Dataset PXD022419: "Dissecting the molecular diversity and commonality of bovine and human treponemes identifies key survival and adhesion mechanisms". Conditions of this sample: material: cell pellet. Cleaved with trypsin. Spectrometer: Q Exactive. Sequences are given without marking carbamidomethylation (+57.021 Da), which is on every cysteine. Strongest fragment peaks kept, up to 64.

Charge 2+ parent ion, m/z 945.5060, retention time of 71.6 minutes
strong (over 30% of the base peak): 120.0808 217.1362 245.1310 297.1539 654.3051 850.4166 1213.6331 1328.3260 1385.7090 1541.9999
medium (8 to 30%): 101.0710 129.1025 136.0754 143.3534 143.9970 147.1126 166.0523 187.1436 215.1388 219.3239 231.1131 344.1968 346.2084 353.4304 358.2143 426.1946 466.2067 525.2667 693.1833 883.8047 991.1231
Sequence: MLIFTAPAQEVETLAQK, 0.90
Mods: none
Formula: C85H140N20O26S
Calculated mass: 1888.9968 Da
Precursor error: +0.3 ppm
From protein: DEAD/DEAH box helicase (HMPREF9195_00454, A0AA87TFN6)
Precursor neutral mass: 1888.997 Da
Order not shown by the fragments: M1-L2, T5-A6, P7-L14, A15-Q16
Peaks accounted for: {"b2": 245.1310, "a2": 217.1362, "y11": 1213.6331, "imm. F": 120.0808, "y13": 1385.7090, "int(PAQEVE)": 654.3051, "int(PAQ)": 297.1539, "int(PAQE)": 426.1946, "b3": 358.2143, "y1": 147.1126, "int(PAQEV)": 525.2667, "y3": 346.2084, "int(TL-CO)": 187.1436, "int(TL)": 215.1388, "imm. Q": 101.0710, "y1-H2O": 129.1025}